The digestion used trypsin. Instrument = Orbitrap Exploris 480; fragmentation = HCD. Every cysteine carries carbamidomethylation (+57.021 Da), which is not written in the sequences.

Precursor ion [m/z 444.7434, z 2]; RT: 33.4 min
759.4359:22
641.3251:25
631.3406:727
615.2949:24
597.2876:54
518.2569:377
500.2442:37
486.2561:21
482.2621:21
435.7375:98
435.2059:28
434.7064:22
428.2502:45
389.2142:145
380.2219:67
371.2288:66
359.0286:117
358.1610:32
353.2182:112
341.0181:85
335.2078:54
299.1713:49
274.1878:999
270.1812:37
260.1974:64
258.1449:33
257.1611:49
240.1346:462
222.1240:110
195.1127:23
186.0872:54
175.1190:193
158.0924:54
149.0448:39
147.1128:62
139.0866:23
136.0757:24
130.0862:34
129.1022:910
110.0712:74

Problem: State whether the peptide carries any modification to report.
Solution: Modifications to report: none.

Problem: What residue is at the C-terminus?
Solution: R (arginine).

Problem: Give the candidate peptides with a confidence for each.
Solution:
1) EKIEDVR | very high, 99%

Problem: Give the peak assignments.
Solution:
ion	m/z
y2	274.1878
y5	631.3406
b2-H2O	240.1346
y4	518.2569
y1	175.1190
y3	389.2142
b3-H2O	353.2182
precursor-H2O++	435.7375
y6++	380.2219
b3	371.2288
b5-H2O	597.2876
y1-NH3	158.0924
y2-NH3	257.1611
y4-H2O	500.2442
b2	258.1449
internal IED	358.1610
b5	615.2949
y6	759.4359
internal KIED	486.2561
b4-H2O	482.2621